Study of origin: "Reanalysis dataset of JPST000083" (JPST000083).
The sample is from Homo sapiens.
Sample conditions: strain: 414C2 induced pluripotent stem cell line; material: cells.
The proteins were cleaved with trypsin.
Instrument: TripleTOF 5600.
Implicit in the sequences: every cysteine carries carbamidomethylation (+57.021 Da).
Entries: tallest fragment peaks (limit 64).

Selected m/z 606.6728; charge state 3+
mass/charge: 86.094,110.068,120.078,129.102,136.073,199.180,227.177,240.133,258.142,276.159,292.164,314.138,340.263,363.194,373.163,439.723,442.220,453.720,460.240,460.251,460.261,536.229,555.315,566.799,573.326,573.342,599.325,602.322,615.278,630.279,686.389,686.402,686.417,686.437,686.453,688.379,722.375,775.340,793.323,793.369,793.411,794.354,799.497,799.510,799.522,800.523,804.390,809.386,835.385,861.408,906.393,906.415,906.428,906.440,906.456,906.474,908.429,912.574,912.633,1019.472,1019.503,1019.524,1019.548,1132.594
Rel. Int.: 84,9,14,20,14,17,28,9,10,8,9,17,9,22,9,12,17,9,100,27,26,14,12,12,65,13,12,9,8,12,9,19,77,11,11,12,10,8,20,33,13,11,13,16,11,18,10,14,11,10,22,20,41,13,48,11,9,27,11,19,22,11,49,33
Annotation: 276.159: y(2), 363.194: y(3), 460.240: y(4), 573.326: y(5), 686.402: y(6), 799.497: y(7), 912.574: y(8), 292.164: b(2), 536.229: b(4), 793.323: b(7), 906.415: b(8), 453.720: b(8)^2+, 1019.503: b(9), 1132.594: b(10), 566.799: b(10)^2+, 129.102: y(1)-18, 258.142: y(2)-18, 555.315: y(5)-18, 775.340: b(7)-18, 199.180: int LL-28, 227.177: int LL, 86.094: imm L/I, 136.073: imm Y
Likeliest peptide: YKEDGEALLILLPSEK, probability 99%
Calculated monoisotopic mass: 1816.9822 Da
Error: +7.9 ppm
Explained intensity: 45%
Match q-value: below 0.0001
Protein: Probable ATP-dependent RNA helicase DDX10 (DDX10, Q13206)
Protein's organism: Homo sapiens